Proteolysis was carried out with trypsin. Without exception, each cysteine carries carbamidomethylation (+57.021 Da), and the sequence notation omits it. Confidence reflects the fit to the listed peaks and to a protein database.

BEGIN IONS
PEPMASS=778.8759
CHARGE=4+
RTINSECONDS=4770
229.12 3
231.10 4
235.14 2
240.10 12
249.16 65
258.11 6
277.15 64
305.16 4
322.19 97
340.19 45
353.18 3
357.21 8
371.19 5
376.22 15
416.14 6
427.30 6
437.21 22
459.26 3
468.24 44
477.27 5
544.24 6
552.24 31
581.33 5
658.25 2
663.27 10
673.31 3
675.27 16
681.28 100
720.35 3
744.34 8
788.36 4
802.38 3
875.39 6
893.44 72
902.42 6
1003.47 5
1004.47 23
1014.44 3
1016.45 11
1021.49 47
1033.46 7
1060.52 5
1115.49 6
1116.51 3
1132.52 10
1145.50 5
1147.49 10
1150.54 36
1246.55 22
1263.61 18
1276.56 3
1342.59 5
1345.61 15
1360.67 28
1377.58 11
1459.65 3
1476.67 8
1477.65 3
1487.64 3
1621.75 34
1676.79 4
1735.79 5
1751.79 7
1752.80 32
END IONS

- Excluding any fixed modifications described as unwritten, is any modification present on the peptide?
  The answer is no.

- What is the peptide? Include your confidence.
  #1 IYVTENGTSLKGENDMPLEQIVEDDFR, high

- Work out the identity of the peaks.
  229.12	internal-VE
231.10	internal-TE
240.10	internal-EQ-H2O
249.16	a2
258.11	internal-EQ
277.15	b2
305.16	y2-NH3
322.19	y2
340.19	internal-PLE
353.18	internal-LEQ-H2O
371.19	internal-LEQ
376.22	b3
416.14	internal-GEND
437.21	y3
459.26	b4-H2O
468.24	internal-PLEQ
477.27	b4
552.24	y4
581.33	internal-PLEQI
663.27	y5-H2O
681.28	y5
720.35	b6
802.38	b15-H2O++
893.44	y7
1003.47	y8-H2O
1004.47	y8-NH3
1021.49	y8
1060.52	b10-H2O
1132.52	y9-H2O
1150.54	y9
1263.61	y10
1360.67	y11
1621.75	b15
1735.79	b16-NH3
1752.80	b16

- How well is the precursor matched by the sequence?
  The calculated m/z is 778.8749, so the error is +1.2 ppm.